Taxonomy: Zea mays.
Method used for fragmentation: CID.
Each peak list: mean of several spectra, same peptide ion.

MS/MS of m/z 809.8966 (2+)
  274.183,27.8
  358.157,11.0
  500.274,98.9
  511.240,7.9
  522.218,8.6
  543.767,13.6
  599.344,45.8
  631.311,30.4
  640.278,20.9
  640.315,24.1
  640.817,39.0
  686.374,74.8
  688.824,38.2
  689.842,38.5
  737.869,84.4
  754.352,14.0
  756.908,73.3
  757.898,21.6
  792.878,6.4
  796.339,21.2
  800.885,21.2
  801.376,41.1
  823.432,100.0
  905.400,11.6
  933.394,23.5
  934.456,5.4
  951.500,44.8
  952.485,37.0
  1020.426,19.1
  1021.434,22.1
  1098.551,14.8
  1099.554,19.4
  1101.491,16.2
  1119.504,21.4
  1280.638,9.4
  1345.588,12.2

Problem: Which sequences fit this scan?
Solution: IEDYFQHSVPEVR
Confidence: very strong

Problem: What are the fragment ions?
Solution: 274.183 is y2; 358.157 is b3; 500.274 is y4; 599.344 is y5; 631.311 is y10^2+; 686.374 is y6; 688.824 is y11^2+; 796.339 is b6; 800.885 is parent-H2O^2+; 801.376 is parent-NH3^2+; 823.432 is y7; 905.400 is a7; 933.394 is b7; 934.456 is y8-NH3; 951.500 is y8; 1020.426 is b8; 1021.434 is b8 13C; 1098.551 is y9; 1099.554 is y9 13C; 1101.491 is b9-H2O; 1119.504 is b9; 1345.588 is b11

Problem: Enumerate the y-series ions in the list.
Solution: y2, y4, y5, y6, y7, y8, y9, y10 and y11.